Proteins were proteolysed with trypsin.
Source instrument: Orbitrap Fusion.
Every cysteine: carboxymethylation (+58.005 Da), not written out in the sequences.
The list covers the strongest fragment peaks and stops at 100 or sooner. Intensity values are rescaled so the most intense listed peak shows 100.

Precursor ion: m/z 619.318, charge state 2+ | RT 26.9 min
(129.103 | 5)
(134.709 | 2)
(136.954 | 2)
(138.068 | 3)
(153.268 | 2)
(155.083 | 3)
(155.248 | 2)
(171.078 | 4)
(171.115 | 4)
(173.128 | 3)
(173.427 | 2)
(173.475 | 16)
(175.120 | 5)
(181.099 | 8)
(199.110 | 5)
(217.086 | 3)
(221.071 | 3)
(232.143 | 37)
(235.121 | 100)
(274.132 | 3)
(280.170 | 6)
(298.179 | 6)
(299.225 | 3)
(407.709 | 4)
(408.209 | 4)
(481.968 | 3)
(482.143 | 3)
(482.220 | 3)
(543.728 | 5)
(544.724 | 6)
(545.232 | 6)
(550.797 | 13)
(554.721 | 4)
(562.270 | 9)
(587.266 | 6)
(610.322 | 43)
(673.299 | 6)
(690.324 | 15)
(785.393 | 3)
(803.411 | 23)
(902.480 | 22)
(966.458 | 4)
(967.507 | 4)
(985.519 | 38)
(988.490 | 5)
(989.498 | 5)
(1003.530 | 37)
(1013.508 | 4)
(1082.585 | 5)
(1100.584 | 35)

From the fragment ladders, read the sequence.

Precursor m/z = 619.318, charge = 2+, neutral mass = 1236.621 Da.

y-ion series, C-terminus onward, starting at 19.018 (water plus a proton):
y1 175.120: +156.102 = R
y2 232.143: +57.023 = G
y? 562.270: +330.127 = an unassigned stretch
y? 690.324: +128.054 = Q
y? 803.411: +113.087 = L/I
y? 902.480: +99.069 = V
y? 1003.530: +101.050 = T
y? 1100.584: +97.054 = P
Step from the final y ion to the whole peptide (MH+): 137.04 = H

So far the sequence reads HPTVLQ<gap 330.127>GR, with masses in place of the unread parts. Each L may be isoleucine.

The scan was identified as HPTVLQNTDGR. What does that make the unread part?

330.127 = NTD (calculated 330.118)
The peptide's calculated mass is 1236.621 Da.

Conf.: 0.99
Labelled peaks:
* 171.115 = internal-PT-CO
* 175.120 = y1
* 181.099 = internal-PT-H2O
* 199.110 = internal-PT
* 217.086 = internal-TD
* 232.143 = y2
* 235.121 = b2
* 280.170 = internal-PTV-H2O
* 298.179 = internal-PTV
* 545.232 = y5-NH3
* 550.797 = y10^2
* 562.270 = y5
* 610.322 = p-H2O^2
* 673.299 = y6-NH3
* 690.324 = y6
* 785.393 = y7-H2O
* 803.411 = y7
* 902.480 = y8
* 985.519 = y9-H2O
* 988.490 = b9-H2O
* 989.498 = b9-H2O isotope
* 1003.530 = y9
* 1100.584 = y10